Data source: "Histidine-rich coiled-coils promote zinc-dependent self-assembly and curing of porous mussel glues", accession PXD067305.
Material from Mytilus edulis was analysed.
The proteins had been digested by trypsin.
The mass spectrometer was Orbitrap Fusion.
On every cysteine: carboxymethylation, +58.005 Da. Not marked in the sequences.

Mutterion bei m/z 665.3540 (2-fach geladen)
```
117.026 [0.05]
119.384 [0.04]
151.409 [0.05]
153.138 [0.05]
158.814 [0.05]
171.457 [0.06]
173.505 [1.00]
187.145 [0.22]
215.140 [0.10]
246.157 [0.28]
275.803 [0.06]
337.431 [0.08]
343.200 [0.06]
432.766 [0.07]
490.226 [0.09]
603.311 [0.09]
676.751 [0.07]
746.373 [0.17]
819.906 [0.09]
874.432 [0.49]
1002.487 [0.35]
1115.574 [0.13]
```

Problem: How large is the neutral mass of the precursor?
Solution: 1328.693 Da, found by subtracting 1.00728 from the m/z and multiplying the difference by 2.

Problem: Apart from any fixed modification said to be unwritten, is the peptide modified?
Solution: Yes. Mods: methylation on E6.

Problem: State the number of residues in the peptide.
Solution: 11 residues long.

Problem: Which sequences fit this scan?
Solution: ITIQQE[+14.0157]LEDAR - highly likely

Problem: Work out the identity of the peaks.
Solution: 187.145 (a2), 215.140 (b2), 246.157 (y2), 343.200 (int. TIQ), 490.226 (y4), 603.311 (y5), 746.373 (y6), 874.432 (y7), 1002.487 (y8), 1115.574 (y9)

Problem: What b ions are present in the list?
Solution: b2.

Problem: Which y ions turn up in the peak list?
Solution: y2, y4, y5, y6, y7, y8 and y9.